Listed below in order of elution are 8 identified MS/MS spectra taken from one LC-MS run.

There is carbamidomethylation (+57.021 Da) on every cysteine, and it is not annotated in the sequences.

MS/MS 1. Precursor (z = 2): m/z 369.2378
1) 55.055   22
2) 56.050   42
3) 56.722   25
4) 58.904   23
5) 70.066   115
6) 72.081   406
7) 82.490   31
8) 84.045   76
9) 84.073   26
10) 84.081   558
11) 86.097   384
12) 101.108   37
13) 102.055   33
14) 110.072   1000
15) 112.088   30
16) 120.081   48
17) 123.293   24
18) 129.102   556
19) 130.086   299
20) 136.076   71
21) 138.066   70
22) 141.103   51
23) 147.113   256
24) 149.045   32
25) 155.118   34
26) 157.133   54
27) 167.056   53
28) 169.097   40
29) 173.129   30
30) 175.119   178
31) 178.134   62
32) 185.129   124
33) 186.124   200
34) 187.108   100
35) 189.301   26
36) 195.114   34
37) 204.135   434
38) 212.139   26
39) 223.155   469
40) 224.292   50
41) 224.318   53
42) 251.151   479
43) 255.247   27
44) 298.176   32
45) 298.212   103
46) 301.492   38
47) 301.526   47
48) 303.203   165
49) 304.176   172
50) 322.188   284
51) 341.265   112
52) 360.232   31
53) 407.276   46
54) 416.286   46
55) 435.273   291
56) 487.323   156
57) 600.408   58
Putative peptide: HLALVGK, probability 99%
Chemical formula: C34H60N10O8
Monoisotopic mass: 736.4596 Da
Peak assignments:
72.081: immonium V
84.081: immonium K-NH3
86.097: immonium L/I
101.108: immonium K
110.072: immonium H
129.102: y1-H2O
130.086: y1-NH3
147.113: y1
157.133: LA-CO internal
185.129: LA internal
186.124: y2-H2O
187.108: y2-NH3
204.135: y2
223.155: a2
251.151: b2
298.212: LAL internal
303.203: y3
304.176: b3-H2O
322.188: b3
360.232: p-H2O++
407.276: a4
416.286: y4
435.273: b4
487.323: y5
600.408: y6

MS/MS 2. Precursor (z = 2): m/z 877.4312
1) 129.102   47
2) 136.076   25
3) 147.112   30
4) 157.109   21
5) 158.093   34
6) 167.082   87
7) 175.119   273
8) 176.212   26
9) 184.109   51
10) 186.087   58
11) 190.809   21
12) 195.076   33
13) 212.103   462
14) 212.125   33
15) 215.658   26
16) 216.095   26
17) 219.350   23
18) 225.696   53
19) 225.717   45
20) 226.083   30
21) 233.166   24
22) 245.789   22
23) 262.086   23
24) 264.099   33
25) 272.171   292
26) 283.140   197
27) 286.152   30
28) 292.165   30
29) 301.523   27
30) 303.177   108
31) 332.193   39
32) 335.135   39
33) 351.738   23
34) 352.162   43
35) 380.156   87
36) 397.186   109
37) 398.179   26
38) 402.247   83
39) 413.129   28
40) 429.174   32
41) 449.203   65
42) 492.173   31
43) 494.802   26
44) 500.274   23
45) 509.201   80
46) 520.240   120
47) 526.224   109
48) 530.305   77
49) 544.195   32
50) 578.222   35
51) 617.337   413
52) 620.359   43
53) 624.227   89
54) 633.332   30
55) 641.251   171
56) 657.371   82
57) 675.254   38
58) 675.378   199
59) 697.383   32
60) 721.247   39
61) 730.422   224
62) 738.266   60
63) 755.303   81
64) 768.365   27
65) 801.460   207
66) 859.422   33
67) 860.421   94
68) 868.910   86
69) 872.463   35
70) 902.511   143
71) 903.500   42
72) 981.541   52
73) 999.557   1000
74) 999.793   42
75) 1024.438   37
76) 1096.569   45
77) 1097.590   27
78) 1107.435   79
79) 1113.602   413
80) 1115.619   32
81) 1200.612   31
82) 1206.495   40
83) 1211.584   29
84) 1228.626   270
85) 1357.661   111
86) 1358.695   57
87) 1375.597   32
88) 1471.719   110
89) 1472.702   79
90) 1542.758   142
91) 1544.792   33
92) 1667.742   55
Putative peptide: PNANEDNPTALSQVQR, probability 99%
Chemical formula: C71H116N24O28
Monoisotopic mass: 1752.8391 Da
From protein: CCA tRNA nucleotidyltransferase (OGH68_18555, A0ABY6IBP5)
Protein's organism: Streptomyces peucetius
Peak assignments:
157.109: y1-H2O
158.093: y1-NH3
175.119: y1
184.109: a2
186.087: NA internal
195.076: b2-NH3
212.103: b2
283.140: b3
286.152: y2-NH3
303.177: y2
380.156: b4-NH3
397.186: b4
402.247: y3
429.174: NANE internal
500.274: y9++
509.201: b5-NH3
526.224: b5
530.305: y4
617.337: y5
624.227: b6-NH3
641.251: b6
730.422: y6
738.266: b7-NH3
755.303: b7
801.460: y7
868.910: p-NH3++
902.511: y8
981.541: y9-H2O
999.557: y9
1024.438: b10
1096.569: y10-NH3
1113.602: y10
1211.584: y11-NH3
1228.626: y11
1357.661: y12
1471.719: y13
1542.758: y14

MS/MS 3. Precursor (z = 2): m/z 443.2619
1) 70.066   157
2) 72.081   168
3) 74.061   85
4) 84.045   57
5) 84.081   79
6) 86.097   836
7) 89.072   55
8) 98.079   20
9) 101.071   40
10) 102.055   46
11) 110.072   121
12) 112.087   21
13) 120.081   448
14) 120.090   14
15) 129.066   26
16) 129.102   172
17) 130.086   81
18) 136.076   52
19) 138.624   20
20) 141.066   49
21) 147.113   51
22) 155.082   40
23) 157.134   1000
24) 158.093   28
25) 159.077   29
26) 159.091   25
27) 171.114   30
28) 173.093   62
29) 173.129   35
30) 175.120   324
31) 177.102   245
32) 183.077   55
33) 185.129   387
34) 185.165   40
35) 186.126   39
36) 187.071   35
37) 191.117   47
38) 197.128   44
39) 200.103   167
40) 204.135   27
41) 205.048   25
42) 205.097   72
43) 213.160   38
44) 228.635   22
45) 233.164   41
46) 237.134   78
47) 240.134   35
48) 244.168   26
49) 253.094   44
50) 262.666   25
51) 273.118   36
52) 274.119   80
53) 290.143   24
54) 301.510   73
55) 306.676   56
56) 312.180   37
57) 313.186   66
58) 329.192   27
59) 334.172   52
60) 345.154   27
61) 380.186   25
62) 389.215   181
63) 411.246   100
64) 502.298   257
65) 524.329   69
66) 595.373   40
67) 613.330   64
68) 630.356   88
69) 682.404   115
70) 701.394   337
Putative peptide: AIAQIVDR, probability 99%
Chemical formula: C38H68N12O12
Monoisotopic mass: 884.5080 Da
Peak assignments:
72.081: immonium V
84.045: immonium Q-NH3
86.097: immonium L/I
101.071: immonium Q
112.087: immonium R-NH3
157.134: a2
158.093: y1-NH3
175.120: y1
185.129: b2
185.165: IV-CO internal
200.103: AQ internal
213.160: IV internal
273.118: y2-NH3
290.143: y2
306.676: y5-H2O++
313.186: IAQ internal
389.215: y3
502.298: y4
613.330: y5-NH3
630.356: y5
701.394: y6

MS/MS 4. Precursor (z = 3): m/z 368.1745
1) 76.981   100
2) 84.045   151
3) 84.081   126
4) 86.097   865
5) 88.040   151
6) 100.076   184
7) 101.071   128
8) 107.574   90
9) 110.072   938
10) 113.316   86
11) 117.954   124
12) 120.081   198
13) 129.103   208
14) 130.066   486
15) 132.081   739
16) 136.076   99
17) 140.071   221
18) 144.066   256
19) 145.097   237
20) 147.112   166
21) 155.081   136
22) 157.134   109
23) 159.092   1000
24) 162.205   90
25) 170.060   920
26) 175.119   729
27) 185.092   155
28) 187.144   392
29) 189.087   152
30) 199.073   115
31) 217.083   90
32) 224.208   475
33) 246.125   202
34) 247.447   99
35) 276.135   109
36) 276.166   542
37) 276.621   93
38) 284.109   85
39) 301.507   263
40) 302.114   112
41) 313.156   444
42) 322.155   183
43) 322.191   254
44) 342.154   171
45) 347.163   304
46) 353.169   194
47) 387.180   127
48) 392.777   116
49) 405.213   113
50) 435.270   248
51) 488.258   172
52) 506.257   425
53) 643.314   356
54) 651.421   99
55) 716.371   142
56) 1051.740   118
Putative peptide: WSWHTETR, probability 99%
Chemical formula: C50H67N15O14
Monoisotopic mass: 1101.4992 Da
From protein: glycogen phosphorylase (glgP, A0ABY6IBX1)
Protein's organism: Streptomyces peucetius
Peak assignments:
84.045: immonium E-H2O
110.072: immonium H
159.092: immonium W
175.119: y1
246.125: a2
276.166: y2
313.156: y5-H2O++
405.213: y3
506.257: y4
643.314: y5

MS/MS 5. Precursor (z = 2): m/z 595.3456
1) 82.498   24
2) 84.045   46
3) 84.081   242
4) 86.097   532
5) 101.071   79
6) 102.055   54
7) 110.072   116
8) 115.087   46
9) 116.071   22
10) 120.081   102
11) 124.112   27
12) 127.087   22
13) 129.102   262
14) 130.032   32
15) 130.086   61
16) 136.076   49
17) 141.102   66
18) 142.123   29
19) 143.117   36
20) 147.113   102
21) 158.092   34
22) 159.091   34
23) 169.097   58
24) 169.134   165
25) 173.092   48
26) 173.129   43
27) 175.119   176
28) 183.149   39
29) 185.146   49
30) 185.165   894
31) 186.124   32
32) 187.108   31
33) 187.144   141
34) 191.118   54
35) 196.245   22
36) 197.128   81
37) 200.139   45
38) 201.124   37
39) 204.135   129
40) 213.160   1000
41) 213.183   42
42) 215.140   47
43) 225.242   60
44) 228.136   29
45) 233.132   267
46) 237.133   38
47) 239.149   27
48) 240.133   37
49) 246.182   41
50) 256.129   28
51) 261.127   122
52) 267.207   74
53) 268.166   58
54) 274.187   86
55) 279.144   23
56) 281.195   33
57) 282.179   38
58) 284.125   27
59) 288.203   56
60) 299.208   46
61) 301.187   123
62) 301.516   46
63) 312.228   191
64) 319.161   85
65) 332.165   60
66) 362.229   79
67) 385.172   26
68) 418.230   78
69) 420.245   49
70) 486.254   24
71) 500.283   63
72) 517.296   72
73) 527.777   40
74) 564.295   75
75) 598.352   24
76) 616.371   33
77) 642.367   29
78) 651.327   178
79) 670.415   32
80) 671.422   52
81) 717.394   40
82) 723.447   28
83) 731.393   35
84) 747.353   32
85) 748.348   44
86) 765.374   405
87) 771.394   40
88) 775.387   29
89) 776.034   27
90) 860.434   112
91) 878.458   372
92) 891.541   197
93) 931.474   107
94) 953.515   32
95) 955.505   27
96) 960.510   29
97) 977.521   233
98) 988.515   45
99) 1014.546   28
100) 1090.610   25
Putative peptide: VLVLNSGSSSVK, probability 99%
Chemical formula: C51H92N14O18
Monoisotopic mass: 1188.6714 Da
From protein: Acetate kinase (ackA, A0ABY6IBV2)
Protein's organism: Streptomyces peucetius
Peak assignments:
84.081: immonium K-NH3
86.097: immonium L/I
129.102: y1-H2O
130.086: y1-NH3
147.113: y1
169.097: SV-H2O internal
185.165: a2
187.108: SV internal
200.139: LN-CO internal
213.160: b2
228.136: LN internal
246.182: y2
312.228: b3
420.245: y4
564.295: y6
651.327: y7
748.348: y8-NH3
765.374: y8
878.458: y9
977.521: y10
1090.610: y11

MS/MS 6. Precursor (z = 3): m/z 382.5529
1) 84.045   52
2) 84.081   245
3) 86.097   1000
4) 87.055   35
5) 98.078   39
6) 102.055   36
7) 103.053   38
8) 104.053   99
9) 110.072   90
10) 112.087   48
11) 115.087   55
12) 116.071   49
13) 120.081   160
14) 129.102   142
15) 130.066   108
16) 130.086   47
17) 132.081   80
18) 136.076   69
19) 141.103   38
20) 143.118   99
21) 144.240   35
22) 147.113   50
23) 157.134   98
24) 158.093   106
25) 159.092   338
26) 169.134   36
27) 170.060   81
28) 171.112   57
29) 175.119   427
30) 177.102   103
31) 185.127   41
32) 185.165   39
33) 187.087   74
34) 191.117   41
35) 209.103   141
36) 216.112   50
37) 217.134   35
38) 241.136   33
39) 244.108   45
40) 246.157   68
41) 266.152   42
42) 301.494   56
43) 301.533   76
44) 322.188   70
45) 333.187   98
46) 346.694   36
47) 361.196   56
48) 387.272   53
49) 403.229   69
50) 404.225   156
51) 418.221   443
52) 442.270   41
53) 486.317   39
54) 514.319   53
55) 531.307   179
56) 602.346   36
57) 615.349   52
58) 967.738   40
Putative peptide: NKLSTALGWR, probability 95%
Chemical formula: C51H84N16O14
Monoisotopic mass: 1144.6353 Da
From protein: AIM24 family protein (OGH68_25225, A0ABY6IBT3)
Protein's organism: Streptomyces peucetius
Peak assignments:
84.081: immonium K-NH3
86.097: immonium L/I
87.055: a1
112.087: immonium R-NH3
143.118: LG-CO internal
157.134: AL-CO internal
158.093: y1-NH3
159.092: immonium W
171.112: LG internal
175.119: y1
185.127: AL internal
216.112: GW-CO internal
244.108: GW internal
266.152: y4++
361.196: y2
418.221: y3
531.307: y4
602.346: y5
615.349: b6

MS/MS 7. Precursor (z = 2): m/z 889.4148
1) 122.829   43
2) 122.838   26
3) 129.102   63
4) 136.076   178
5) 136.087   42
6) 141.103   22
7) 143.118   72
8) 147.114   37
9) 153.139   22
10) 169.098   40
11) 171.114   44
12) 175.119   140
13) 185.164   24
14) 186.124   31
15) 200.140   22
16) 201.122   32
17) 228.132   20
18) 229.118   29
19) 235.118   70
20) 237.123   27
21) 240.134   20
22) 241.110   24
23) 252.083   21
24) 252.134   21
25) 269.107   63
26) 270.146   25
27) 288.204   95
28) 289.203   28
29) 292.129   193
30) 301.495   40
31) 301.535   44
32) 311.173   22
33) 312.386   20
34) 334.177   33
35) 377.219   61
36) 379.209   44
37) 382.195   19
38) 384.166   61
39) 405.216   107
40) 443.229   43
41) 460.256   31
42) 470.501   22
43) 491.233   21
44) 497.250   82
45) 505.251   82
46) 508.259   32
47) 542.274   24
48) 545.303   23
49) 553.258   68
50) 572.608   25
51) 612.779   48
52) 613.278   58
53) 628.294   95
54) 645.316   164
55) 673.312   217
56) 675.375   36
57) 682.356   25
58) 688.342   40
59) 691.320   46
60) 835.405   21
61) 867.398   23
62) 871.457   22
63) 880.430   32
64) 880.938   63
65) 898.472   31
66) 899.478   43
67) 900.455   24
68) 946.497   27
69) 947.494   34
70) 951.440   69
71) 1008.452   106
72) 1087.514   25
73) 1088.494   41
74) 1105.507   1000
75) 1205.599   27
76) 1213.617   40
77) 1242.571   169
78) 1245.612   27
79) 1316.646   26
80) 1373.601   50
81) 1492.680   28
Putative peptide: AGYLMHPGPYGEWGSR, probability 99%
Chemical formula: C81H112N22O22S
Monoisotopic mass: 1776.8042 Da
From protein: L-glyceraldehyde 3-phosphate reductase (mgrA, A0ABY6IAX9)
Protein's organism: Streptomyces peucetius
Peak assignments:
136.076: immonium Y
175.119: y1
235.118: HP internal
241.110: MH-CO internal
252.134: PGP internal
269.107: MH internal
292.129: b3
334.177: GYL internal
377.219: a4
405.216: b4
505.251: y4
553.258: y10++
612.779: y11-H2O++
613.278: y11-NH3++
628.294: b12-H2O++
645.316: a6
673.312: b6
691.320: y6
951.440: y8
1008.452: y9
1087.514: b10
1088.494: y10-NH3
1105.507: y10
1242.571: y11
1373.601: y12

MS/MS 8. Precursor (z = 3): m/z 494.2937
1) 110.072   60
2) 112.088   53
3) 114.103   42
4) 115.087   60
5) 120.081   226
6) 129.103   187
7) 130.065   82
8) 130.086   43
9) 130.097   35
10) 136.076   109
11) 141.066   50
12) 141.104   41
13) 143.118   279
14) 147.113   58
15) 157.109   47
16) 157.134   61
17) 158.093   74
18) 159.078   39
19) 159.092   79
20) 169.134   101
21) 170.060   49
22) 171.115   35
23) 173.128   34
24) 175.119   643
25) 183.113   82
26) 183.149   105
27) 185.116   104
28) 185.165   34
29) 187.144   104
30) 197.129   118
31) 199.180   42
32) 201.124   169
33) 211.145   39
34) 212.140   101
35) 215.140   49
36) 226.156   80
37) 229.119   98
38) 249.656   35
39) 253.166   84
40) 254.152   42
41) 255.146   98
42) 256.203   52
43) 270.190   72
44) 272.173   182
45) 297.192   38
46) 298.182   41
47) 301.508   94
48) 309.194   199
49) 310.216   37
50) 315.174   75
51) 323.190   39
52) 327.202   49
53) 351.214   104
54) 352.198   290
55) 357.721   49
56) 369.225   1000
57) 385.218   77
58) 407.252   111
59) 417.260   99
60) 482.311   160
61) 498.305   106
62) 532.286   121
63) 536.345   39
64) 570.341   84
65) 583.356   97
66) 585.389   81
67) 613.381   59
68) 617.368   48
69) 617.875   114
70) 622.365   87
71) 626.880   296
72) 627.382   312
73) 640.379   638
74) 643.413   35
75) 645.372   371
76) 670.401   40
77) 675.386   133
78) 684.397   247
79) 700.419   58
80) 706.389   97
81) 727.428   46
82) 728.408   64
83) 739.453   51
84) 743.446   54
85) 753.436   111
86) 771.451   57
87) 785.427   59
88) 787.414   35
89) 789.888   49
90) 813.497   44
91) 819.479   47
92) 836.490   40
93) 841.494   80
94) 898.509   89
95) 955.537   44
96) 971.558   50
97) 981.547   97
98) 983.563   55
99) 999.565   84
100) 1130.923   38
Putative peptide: IDIRFPVGTIPPR, probability 99%
Chemical formula: C69H113N19O17
Monoisotopic mass: 1479.8562 Da
From protein: DNA-directed RNA polymerase subunit beta' (rpoC, A0ABY6I9X6)
Protein's organism: Streptomyces peucetius
Peak assignments:
112.088: immonium R-NH3
120.081: immonium F
141.066: GT-H2O internal
157.109: y1-H2O
158.093: y1-NH3
159.078: GT internal
169.134: PV-CO internal
175.119: y1
183.149: IP-CO internal
185.116: y3++
187.144: TI-CO internal
197.129: PV internal
201.124: a2
211.145: IP internal
215.140: TI internal
229.119: b2
249.656: b4++
254.152: PVG internal
255.146: y2-NH3
272.173: y2
323.190: b5++
351.214: y3-H2O
352.198: y3-NH3
369.225: y3
385.218: DIR internal
417.260: IRF internal
482.311: y4
498.305: b4
532.286: DIRF internal
570.341: y10++
583.356: y5
617.875: y11-H2O++
622.365: y6-H2O
626.880: y11++
627.382: y11++ iso1
640.379: y6
645.372: b5
675.386: y12-H2O++
684.397: y12++
739.453: y7
813.497: a7
819.479: y8-NH3
841.494: b7
898.509: b8
981.547: b9-H2O
983.563: y9
999.565: b9

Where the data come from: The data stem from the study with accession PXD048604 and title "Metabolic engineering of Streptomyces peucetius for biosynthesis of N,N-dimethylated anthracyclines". Sample source (organism): Streptomyces peucetius subsp. caesius. The industrial Streptomyces peucetius strain G001 was engineered with aclarubicin and rhodomycin pathway genes and a dnrS deletion to produce N,N-dimethylated anthracyclines. Label-free quantitative proteomics of the engineered strain MAG304, grown in E1 medium and harvested after 2, 3 or 4 days, was used to check whether the P450 DoxA is abundant enough. Cleaved with trypsin. Fragmentation by HCD; spectra measured on Q Exactive HF.